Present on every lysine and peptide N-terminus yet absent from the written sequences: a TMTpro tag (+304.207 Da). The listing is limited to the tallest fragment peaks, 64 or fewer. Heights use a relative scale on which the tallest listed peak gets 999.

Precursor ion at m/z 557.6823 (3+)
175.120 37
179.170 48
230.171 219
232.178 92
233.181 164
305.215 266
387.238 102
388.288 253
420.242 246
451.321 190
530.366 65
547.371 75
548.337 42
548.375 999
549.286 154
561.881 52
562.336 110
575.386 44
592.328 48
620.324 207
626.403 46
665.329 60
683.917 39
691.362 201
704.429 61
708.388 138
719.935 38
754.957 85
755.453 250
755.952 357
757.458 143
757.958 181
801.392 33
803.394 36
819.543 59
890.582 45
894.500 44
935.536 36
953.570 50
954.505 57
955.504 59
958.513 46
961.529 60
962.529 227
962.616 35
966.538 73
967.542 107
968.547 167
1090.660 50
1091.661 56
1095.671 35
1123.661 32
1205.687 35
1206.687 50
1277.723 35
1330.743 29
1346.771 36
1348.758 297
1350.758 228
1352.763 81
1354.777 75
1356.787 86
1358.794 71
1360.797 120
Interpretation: DEAAKPK
Certainty: 99%
Next best: none close
Mods: only the fixed ones | Monoisotopic mass: 1670.0185 Da | Explained intensity: 37% | Cleavages seen: 6 of 6 | Source protein: Titin (Ttn, A2ASS6) | Residues: 12853-12859 | Organism: Mus musculus | Residues whose order the peaks leave open: none
Ion assignments:
  548.375 y2+
  305.215 intact tag
  420.242 b1+
  620.324 b3+
  691.362 b4+
  451.321 y1+
  549.286 b2+
  562.336 b5++
  530.366 y2-H2O+
  704.429 internal EAAK
  561.881 y5++
  592.328 a3+
  626.403 y6++
  575.386 internal AAK
  1095.671 a5+
  1123.661 b5+

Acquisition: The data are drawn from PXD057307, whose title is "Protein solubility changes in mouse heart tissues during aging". Species sampled: Mus musculus. Conditions of this sample: material: heart tissue; fraction: 31. The peptides come from proteins digested with trypsin. The spectra come from Q Exactive HF, and fragmentation was by HCD.